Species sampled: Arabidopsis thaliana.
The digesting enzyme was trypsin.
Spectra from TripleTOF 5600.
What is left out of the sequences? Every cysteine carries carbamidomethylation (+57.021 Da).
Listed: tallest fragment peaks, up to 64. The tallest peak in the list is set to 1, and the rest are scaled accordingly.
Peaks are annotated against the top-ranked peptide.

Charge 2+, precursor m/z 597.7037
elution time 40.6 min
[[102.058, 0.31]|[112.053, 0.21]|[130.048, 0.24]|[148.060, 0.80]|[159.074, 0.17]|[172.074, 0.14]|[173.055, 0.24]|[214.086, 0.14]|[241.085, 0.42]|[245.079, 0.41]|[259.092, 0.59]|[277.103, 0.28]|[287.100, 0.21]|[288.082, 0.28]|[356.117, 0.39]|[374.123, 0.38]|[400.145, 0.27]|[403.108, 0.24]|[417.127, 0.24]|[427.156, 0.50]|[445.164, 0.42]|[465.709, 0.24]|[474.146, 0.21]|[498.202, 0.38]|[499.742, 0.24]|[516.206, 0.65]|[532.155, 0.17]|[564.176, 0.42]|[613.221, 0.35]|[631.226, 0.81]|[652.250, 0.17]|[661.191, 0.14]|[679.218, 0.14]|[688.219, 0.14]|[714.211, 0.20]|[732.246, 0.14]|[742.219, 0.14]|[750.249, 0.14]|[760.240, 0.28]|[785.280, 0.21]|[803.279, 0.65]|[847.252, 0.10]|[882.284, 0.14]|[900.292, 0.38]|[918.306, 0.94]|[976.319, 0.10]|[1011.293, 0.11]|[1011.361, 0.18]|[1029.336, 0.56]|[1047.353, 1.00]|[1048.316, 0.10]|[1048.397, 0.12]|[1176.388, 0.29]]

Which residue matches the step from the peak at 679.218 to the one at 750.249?
The residue mass of alanine (A) is 71.037, which matches the gap of 71.031.

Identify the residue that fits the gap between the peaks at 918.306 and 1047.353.
That is a gap of 129.047, so it matches glutamate (E) (residue mass 129.043).

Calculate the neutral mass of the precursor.
Take the m/z, subtract 1.00728, multiply what remains by 2, and you get 1193.393 Da.

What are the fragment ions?
| m/z | ion |
|---|---|
| 148.060 | y1 |
| 277.103 | y2 |
| 564.176 | y5 |
| 679.218 | y6 |
| 750.249 | y7 |
| 159.074 | b2 |
| 445.164 | b6 |
| 516.206 | b7 |
| 631.226 | b8 |
| 803.279 | b10 |
| 918.306 | b11 |
| 1047.353 | b12 |
| 130.048 | y1-H2O |
| 259.092 | y2-H2O |
| 374.123 | y3-H2O |
| 661.191 | y6-H2O |
| 732.246 | y7-H2O |
| 847.252 | y8-H2O |
| 427.156 | b6-H2O |
| 498.202 | b7-H2O |
| 613.221 | b8-H2O |
| 785.280 | b10-H2O |
| 900.292 | b11-H2O |
| 1029.336 | b12-H2O |
| 173.055 | int(GD) |
| 287.100 | int(GGGD) |
| 288.082 | int(DGD) |
| 403.108 | int(DGDD) |
| 417.127 | int(GDDE) |

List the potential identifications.
ASGGGDADGDDEE, probability 0.99

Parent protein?
Small ribosomal subunit protein uS4z (RPS9B, Q9LXG1), residues 186 to 198.

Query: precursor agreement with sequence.
Computed m/z 597.7051, giving -2.3 ppm error.